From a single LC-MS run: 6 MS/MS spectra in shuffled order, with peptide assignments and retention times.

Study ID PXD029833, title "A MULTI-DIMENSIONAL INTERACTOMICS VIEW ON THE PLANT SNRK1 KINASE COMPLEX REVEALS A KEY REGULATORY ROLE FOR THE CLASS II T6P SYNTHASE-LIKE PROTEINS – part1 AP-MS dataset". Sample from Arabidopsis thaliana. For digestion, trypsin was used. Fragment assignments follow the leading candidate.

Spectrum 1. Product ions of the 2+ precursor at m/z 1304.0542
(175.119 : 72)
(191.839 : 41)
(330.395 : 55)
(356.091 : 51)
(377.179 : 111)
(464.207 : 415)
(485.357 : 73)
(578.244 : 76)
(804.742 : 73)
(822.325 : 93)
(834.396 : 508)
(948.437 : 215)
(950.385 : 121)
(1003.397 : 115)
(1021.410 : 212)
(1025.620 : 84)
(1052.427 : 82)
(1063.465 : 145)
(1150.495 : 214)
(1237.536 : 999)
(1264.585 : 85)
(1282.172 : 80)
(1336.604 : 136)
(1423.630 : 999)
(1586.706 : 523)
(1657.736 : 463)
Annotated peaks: 175.12 (y1), 377.18 (y3), 464.21 (y4), 578.24 (b5), 822.33 (b7), 834.40 (y8), 948.44 (y9), 950.39 (b8), 1003.40 (b9-H2O), 1021.41 (b9), 1063.47 (y10), 1150.50 (y11), 1237.54 (y12), 1336.60 (y13), 1423.63 (y14), 1586.71 (y15), 1657.74 (y16)
Match: VSEFDEDQAYSVSSDNPSSVSSDR (99%)
Elution time: 30.7 minutes

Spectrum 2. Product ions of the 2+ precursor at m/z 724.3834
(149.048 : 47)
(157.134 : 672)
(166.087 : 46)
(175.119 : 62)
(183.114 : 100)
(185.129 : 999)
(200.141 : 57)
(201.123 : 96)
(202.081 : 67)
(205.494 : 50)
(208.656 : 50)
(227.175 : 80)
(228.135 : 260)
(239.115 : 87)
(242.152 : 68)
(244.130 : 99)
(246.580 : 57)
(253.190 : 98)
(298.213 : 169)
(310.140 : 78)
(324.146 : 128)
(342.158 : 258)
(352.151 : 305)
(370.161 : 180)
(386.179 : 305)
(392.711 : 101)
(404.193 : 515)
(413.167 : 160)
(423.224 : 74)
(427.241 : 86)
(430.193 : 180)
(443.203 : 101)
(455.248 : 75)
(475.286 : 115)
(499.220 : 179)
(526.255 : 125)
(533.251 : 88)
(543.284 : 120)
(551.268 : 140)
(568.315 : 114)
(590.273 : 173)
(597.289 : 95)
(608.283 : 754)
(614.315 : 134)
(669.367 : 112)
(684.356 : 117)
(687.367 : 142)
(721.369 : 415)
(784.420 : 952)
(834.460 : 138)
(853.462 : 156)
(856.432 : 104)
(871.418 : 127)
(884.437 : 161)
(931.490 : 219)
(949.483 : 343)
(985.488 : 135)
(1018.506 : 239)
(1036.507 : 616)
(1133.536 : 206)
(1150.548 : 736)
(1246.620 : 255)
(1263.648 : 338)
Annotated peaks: 157.13 (a2), 166.09 (y1), 185.13 (b2), 200.14 (int. LN-CO), 202.08 (int. NS), 227.18 (int. LL), 228.14 (int. LN), 239.12 (int. HT), 298.21 (b3), 342.16 (int. GFH), 386.18 (y3-H2O), 404.19 (y3), 430.19 (int. LNSD), 443.20 (int. GFHT), 533.25 (y4-H2O), 551.27 (y4), 590.27 (y5-H2O), 597.29 (b6-NH3), 608.28 (y5), 614.32 (b6), 721.37 (y6), 834.46 (y7), 949.48 (y8), 1018.51 (y9-H2O), 1036.51 (y9), 1133.54 (y10-NH3), 1150.55 (y10), 1246.62 (y11-NH3), 1263.65 (y11)
Match: ALLNSDLIGFHTF (99%)
Elution time: 45.9 minutes

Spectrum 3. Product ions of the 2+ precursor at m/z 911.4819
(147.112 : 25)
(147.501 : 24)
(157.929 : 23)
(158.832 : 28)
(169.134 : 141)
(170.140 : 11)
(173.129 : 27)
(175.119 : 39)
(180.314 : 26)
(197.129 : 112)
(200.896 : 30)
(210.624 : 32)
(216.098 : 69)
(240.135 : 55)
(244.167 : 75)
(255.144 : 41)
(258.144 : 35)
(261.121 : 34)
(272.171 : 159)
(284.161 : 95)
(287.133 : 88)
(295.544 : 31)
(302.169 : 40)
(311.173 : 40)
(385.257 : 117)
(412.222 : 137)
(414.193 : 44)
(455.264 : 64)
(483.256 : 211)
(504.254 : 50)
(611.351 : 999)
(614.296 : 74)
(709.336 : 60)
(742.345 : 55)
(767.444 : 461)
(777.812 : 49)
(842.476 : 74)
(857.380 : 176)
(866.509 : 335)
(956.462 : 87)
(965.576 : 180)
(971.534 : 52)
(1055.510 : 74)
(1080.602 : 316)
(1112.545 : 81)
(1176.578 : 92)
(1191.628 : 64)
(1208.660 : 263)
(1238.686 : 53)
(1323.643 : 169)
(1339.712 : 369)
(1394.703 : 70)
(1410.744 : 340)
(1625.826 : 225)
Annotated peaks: 169.13 (a2), 175.12 (y1), 197.13 (b2), 216.10 (int. SQ), 255.14 (y2-NH3), 272.17 (y2), 284.16 (b3), 287.13 (int. SQA), 385.26 (y3), 412.22 (b4), 455.26 (a5), 483.26 (b5), 611.35 (y5), 614.30 (b6), 742.35 (b7), 767.44 (y7), 857.38 (b8), 866.51 (y8), 956.46 (b9), 965.58 (y9), 1055.51 (b10), 1080.60 (y10), 1112.55 (b11), 1191.63 (y11-NH3), 1208.66 (y11), 1339.71 (y12), 1410.74 (y13), 1625.83 (y15)
Match: PVSQAMQDVVGVPEIPR (99%)
Elution time: 39.3 minutes

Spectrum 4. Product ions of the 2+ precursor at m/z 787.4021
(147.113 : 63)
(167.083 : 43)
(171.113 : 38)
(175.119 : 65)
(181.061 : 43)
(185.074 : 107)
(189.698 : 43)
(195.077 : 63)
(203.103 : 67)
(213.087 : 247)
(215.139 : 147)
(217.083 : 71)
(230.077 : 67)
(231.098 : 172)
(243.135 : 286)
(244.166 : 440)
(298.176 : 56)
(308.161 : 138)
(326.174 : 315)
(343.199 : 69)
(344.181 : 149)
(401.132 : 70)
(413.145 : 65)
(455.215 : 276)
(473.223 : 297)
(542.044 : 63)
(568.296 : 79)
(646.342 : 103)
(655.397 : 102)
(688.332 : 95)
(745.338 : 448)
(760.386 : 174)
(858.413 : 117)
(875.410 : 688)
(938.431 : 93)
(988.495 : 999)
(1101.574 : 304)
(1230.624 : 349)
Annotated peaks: 147.11 (y1), 203.10 (a2), 213.09 (b2-H2O), 215.14 (int. TI), 230.08 (int. N[+0.9840]N), 231.10 (b2), 243.14 (int. IE), 244.17 (y2), 326.17 (b3-H2O), 344.18 (b3), 455.22 (b4-H2O), 473.22 (b4), 568.30 (b5-H2O), 646.34 (y6), 760.39 (y7), 875.41 (y8), 988.50 (y9), 1101.57 (y10), 1230.62 (y11)
Match: ETIEILN[+0.9840]NLSSDPK (95%)
Elution time: 35.9 minutes

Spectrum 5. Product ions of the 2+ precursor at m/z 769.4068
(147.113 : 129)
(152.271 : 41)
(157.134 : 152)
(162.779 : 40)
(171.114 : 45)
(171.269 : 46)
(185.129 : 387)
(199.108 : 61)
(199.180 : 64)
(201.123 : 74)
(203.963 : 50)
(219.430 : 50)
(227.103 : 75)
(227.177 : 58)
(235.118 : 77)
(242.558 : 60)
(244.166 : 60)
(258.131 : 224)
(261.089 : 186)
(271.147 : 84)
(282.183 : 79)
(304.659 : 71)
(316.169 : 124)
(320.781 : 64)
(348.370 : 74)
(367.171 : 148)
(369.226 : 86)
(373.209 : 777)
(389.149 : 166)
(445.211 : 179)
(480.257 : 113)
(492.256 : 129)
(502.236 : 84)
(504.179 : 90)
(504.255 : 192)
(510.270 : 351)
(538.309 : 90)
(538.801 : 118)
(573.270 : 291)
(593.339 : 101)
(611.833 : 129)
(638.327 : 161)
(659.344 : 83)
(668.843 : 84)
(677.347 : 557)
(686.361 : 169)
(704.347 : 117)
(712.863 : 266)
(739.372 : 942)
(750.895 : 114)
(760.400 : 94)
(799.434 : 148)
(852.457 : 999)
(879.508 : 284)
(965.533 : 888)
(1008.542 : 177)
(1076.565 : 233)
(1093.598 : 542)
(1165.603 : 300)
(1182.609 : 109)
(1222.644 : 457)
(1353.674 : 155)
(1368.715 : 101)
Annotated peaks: 147.11 (y1), 157.13 (a2), 185.13 (b2), 199.11 (int. PE-CO), 199.18 (int. LL-CO), 227.10 (int. PE), 227.18 (int. LL), 235.12 (int. HP), 261.09 (int. ME), 316.17 (b3), 367.17 (int. TQH), 373.21 (y3), 389.15 (int. MEQ), 445.21 (b4), 480.26 (int. LTQH), 492.26 (y4-H2O), 502.24 (int. MEQL), 510.27 (y4), 573.27 (b5), 638.33 (y5), 677.35 (y11++), 686.36 (b6), 704.35 (y12-NH3++), 712.86 (y12++), 739.37 (y6), 760.40 (p-H2O++), 799.43 (b7), 852.46 (y7), 965.53 (y8), 1076.57 (y9-NH3), 1093.60 (y9), 1165.60 (b10), 1222.64 (y10), 1353.67 (y11)
Match: LAMEQLLTQHPEK (99%)
Elution time: 35.1 minutes

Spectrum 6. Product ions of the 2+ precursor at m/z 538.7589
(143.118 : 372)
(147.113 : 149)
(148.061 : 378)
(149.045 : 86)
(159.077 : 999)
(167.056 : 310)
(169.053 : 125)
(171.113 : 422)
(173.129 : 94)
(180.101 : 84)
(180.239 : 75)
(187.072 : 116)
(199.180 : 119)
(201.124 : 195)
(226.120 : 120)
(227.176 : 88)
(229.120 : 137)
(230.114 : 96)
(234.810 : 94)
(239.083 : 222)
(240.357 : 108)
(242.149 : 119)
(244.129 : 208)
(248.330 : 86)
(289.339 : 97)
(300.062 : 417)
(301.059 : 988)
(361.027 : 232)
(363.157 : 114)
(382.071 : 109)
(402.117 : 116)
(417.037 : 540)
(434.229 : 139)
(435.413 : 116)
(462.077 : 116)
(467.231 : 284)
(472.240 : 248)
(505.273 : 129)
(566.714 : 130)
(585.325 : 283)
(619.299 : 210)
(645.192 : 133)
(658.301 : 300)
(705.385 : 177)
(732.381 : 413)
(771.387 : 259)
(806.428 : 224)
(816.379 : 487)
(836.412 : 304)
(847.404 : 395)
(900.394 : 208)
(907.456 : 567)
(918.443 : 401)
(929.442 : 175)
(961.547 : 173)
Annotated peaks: 148.06 (y1), 159.08 (b2), 230.11 (b3), 472.24 (int. DLDK), 619.30 (y5), 732.38 (y6), 816.38 (b8), 847.40 (y7), 918.44 (y8)
Match: SAADLDKDLE (99%)
Elution time: 24.3 minutes